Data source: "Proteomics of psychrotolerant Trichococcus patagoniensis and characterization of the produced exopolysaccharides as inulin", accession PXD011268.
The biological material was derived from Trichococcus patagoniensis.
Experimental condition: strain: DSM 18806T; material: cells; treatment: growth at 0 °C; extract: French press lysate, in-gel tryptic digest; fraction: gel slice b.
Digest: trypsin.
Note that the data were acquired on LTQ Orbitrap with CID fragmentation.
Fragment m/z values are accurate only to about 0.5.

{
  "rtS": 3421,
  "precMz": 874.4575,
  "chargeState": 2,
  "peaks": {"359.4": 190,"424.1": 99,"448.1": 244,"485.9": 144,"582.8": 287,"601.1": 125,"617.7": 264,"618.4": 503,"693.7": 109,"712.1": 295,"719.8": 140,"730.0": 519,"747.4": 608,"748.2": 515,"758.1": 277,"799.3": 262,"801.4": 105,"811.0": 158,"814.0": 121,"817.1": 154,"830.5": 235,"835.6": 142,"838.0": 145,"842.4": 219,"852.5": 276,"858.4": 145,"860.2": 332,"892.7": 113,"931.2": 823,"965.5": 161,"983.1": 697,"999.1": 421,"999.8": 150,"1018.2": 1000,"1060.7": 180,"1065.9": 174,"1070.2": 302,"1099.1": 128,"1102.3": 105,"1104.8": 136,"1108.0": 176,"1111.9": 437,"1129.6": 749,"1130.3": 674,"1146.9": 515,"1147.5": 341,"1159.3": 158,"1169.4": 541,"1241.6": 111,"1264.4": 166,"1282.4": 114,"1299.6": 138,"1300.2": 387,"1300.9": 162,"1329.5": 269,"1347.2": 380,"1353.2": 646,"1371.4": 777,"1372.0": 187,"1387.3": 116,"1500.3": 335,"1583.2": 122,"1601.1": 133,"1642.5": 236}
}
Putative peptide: TLADSIESALEGLAETK
Confidence: firm, 99%
Molecular formula: C74H126N18O30
Calculated monoisotopic mass: 1746.8887 Da
Precursor mass error: +6.7 ppm
Intensity explained: 45%
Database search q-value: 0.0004
From protein: Peptidoglycan/xylan/chitin deacetylase (PgdA/CDA1 family) (C8U37_10888, A0A2T5IL22)
Measured neutral mass: 1746.900 Da
Explained peaks: {"y4": 448.1, "y7": 747.4, "y8": 860.2, "y9": 931.2, "y10": 1018.2, "y11": 1147.5, "y13": 1347.2, "b6": 601.1, "b7": 730.0, "b8": 817.1, "b11": 1130.3, "b13": 1300.2, "b14": 1371.4, "b15": 1500.3, "y13-H2O": 1329.5, "b6-H2O": 582.8, "b7-H2O": 712.1, "b12-H2O": 1169.4, "b13-H2O": 1282.4, "a11": 1102.3, "a12": 1159.3}